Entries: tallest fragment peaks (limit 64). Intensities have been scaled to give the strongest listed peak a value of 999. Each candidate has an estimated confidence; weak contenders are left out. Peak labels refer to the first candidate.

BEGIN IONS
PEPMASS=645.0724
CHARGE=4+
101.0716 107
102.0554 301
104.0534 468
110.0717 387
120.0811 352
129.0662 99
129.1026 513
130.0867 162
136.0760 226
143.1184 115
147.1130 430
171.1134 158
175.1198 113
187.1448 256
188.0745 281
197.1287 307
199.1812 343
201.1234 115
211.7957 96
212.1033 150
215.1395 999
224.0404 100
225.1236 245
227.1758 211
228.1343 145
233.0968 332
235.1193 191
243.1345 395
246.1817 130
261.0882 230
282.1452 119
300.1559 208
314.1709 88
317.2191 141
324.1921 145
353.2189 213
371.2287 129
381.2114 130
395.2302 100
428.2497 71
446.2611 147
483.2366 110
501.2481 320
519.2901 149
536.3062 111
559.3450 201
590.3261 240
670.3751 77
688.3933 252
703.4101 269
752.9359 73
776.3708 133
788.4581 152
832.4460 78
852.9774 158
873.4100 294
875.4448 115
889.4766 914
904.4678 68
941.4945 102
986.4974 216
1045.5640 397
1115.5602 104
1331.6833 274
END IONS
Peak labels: 147.1130 is y1+ +K, 246.1817 is y2+ +V, 317.2191 is y3+ +A, 446.2611 is y4+ +E, 559.3450 is y5+ +I, 688.3933 is y6+ +E, 904.4678 is y8+ +SE, 1115.5602 is y10+ +PN, 261.0882 is b2+ +ME, 1331.6833 is b11+, 129.1026 is y1-H2O+, 130.0867 is y1-NH3+, 428.2497 is y4-H2O+, 670.3751 is y6-H2O+, 501.2481 is y9-NH3++, 233.0968 is a2+, 282.1452 is internal-EAV-H2O, 300.1559 is internal-EAV, 314.1709 is internal-IEA, 101.0716 is imm Q, 102.0554 is imm E, 104.0534 is imm M, 110.0717 is imm H
ID: METLQHLILHDMPNSEEIEAVK (confidence 0.90)
PTMs: none; Share of listed intensity explained: 36%; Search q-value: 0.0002; Organism: Bacillus subtilis

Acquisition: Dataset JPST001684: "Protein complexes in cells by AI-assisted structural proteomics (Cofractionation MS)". Sample organism: Bacillus subtilis subsp. subtilis str. 168. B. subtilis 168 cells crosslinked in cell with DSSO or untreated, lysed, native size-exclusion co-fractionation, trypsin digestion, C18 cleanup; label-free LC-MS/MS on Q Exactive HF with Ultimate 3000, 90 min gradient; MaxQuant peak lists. Sample conditions: strain: 168. Cleaved with trypsin.